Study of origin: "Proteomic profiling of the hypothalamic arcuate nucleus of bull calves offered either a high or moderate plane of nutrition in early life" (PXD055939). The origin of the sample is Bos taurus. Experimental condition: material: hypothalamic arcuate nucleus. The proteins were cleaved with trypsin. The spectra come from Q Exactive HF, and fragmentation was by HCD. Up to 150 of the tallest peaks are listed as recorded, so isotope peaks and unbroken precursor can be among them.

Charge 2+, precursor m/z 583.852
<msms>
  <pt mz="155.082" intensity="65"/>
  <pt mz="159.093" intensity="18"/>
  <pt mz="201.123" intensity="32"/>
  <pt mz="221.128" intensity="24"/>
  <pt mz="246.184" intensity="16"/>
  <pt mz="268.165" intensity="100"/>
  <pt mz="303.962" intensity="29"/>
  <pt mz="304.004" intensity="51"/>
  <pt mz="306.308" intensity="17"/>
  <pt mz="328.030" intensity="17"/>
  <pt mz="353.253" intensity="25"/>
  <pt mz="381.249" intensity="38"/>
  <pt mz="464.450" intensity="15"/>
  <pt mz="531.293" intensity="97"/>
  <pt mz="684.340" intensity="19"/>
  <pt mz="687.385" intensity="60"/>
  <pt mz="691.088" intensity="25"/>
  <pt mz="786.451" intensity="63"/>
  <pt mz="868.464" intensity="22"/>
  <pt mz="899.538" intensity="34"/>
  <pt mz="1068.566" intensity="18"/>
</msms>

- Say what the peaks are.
  246.18 y2 +VK, 531.29 y5 +PGM, 687.39 y7 +GV, 786.45 y8 +V, 899.54 y9 +L, 155.08 b2 +PG, 268.17 b3 +L, 381.25 b4 +L, 353.25 a4

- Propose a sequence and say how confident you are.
  PGLLVGVPGMVK
Posterior probability: 0.99
Other contenders: none close

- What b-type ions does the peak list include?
  b2, b3 and b4.

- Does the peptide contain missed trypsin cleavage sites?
  None.

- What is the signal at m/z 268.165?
  Peak m/z 268.165 -> b3: the first 3 residues (PGL), charge 1+.